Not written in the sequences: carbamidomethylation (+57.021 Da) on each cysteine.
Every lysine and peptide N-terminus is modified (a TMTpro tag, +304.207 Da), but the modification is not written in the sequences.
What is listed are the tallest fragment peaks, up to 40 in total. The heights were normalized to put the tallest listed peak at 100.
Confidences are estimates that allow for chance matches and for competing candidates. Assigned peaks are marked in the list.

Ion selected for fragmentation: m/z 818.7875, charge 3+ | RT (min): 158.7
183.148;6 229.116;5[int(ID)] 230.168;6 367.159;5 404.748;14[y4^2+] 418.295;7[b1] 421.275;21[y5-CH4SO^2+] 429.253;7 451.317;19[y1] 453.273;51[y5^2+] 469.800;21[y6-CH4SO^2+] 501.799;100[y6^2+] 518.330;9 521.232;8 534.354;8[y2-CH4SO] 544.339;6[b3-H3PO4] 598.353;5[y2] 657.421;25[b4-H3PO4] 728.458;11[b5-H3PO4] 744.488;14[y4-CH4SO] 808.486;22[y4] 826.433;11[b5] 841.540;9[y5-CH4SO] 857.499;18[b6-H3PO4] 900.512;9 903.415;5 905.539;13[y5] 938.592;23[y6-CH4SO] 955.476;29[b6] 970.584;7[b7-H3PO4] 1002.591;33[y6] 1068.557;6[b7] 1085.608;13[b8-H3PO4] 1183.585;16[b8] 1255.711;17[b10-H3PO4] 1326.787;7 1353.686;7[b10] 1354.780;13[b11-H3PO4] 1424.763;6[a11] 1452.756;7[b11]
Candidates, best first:
1) LGS[+79.9663]IAEIDLGVPPPIM[+15.9949]K: confident
PTMs: phosphorylation on S3 and oxidation on M16; Chemical formula: C96[13C]14H187N20[15N]4O33PS; Theoretical neutral mass: 2453.3502 Da; Error: -3.9 ppm; Bonds covered: 11 of 16; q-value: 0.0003

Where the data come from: The proteins had been digested by trypsin. Dissociation method: HCD.